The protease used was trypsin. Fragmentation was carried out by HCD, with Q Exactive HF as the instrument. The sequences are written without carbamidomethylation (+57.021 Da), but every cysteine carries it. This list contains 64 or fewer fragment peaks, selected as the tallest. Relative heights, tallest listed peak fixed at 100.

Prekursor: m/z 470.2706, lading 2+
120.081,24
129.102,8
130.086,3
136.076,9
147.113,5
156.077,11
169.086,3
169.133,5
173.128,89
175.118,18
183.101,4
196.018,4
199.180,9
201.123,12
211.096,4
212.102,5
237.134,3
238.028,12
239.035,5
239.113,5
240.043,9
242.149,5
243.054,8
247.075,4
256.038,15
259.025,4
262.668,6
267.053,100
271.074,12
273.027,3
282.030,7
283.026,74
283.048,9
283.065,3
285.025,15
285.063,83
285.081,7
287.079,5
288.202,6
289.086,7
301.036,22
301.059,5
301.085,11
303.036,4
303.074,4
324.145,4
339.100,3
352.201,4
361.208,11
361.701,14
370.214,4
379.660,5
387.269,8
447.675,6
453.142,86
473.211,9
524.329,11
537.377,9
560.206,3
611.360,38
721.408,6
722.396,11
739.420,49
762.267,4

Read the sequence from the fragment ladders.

Precursor m/z = 470.2706, charge = 2+, neutral mass = 938.527 Da.

Reading from the C-terminal end, the y series starts at water plus a proton (19.018):
y1 175.118: +156.100 = R
y2 288.202: +113.084 = L/I
y3 387.269: +99.067 = V
y4 524.329: +137.060 = H
y5 611.360: +87.031 = S
y6 739.420: +128.060 = Q
Between the last y ion and the whole peptide (MH+): 200.11 = possibly L/I + S, or T + V (order not shown)

These singly charged ions give only part of the sequence: [gap 200.11]QSHVLR. Any L could be I.

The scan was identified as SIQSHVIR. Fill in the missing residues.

200.11: SI, 200.116 by calculation
The peptide's calculated mass is 938.530 Da.

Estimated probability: 0.99
Marked peaks: y1 (175.12) | y2 (288.20) | y3 (387.27) | y4 (524.33) | y4++ (262.67) | y5 (611.36) | y6 (739.42) | y6++ (370.21) | b2 (201.12) | y6-H2O (721.41) | y6-NH3 (722.40) | y6-H2O++ (361.21) | y6-NH3++ (361.70) | a2 (173.13)